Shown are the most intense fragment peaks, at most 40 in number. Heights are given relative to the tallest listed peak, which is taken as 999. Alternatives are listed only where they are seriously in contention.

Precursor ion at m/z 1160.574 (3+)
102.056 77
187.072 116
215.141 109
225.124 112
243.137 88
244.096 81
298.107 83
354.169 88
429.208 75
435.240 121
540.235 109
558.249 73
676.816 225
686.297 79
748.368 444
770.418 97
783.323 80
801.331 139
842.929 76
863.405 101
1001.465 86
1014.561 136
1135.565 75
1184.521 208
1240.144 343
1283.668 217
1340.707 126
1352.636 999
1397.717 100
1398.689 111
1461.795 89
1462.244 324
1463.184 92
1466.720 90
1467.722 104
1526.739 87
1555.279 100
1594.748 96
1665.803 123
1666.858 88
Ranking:
1) ELEGEGADLSPLFETILAEIPAPSHDPSEPYR (90%)
Modified residues: none; Molecular formula: C155H235N37O54; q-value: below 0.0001; Order not shown by the fragments: E1-L2, E3-G4, G6-A7, P11-L17, E19-I20, P21-A22, P23-H25, P27-E29, P30-R32
Marked peaks: 435.24 (y3); 748.37 (y6); 863.41 (y7); 1184.52 (y10); 1352.64 (y12); 676.82 (y12++); 1594.75 (y14); 1665.80 (y15); 1240.14 (y22++); 1283.67 (y23++); 1397.72 (y25++); 243.14 (b2); 429.21 (b4); 558.25 (b5); 686.30 (b7); 801.33 (b8); 1001.47 (b10); 1666.86 (y31-H2O++); 225.12 (b2-H2O); 354.17 (b3-H2O); 540.24 (b5-H2O); 783.32 (b8-H2O); 102.06 (a1); 215.14 (a2); 187.07 (int. EG); 244.10 (int. GEG)

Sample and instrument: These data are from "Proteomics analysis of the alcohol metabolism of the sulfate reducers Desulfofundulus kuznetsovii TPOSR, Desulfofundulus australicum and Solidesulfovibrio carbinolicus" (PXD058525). Sample details: material: cells; genotype: wild type; treatment: electron donor: ethanol; dose: 20 mM; medium: sulfate basal medium with cobalt and vitamin B12; time: mid-exponential phase. Digestion enzyme: trypsin. Instrument used: Orbitrap Exploris 480. Fragmentation used: HCD.